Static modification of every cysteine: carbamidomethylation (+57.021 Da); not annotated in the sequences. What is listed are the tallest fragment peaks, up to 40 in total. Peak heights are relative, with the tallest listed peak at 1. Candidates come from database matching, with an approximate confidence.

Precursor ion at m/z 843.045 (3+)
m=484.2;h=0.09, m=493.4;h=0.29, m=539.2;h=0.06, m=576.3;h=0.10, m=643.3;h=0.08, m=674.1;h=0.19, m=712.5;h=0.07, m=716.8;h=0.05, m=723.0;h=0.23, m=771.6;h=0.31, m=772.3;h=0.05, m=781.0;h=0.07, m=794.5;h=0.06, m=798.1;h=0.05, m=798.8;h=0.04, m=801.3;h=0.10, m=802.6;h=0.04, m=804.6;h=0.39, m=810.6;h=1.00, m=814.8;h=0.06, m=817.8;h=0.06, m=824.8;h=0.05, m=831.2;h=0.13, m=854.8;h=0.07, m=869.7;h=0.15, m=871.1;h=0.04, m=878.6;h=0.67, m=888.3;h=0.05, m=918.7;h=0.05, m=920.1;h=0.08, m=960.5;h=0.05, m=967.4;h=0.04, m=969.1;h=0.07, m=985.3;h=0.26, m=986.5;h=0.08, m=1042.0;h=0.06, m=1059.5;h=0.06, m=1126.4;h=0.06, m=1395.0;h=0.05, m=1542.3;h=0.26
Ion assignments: 643.3 y6; 801.3 y8 +GT; 888.3 y9 +S; 985.3 y10 +P; 493.4 y10++; 716.8 y14++; 878.6 y17++ +PPE; 969.1 y18++ +T[+79.9663]; 1542.3 b12; 967.4 y10-H2O; 920.1 y18-H3PO4++; 674.1 b5-H3PO4; 723.0 b12-H3PO4++; 814.8 b14-H3PO4++; 854.8 b14-H2O++; 771.6 b12++ or b13-H3PO4++; 869.7 y17-H2O++ or y17-NH3++; 810.6 prec-H3PO4+++; 986.5 y10 isotope
Candidates, best first:
1. YLS[+79.9663]FT[+79.9663]PPEKDGFPSGTPALNTK (0.80)
2. Y[+79.9663]LSFT[+79.9663]PPEKDGFPSGTPALNTK (0.20)

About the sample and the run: The sample analysed here came from Mus musculus. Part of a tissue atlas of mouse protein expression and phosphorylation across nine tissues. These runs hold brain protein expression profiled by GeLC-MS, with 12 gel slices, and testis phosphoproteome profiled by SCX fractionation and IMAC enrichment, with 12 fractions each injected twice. The sample: run type: fraction series; material: testis; extract: phosphopeptides, SCX-IMAC enrichment; fraction: 4. Digestion of the proteins employed trypsin. Tandem mass spectra were obtained on LTQ Orbitrap by means of CID fragmentation. MS2 resolution: low (0.5 m/z tolerance).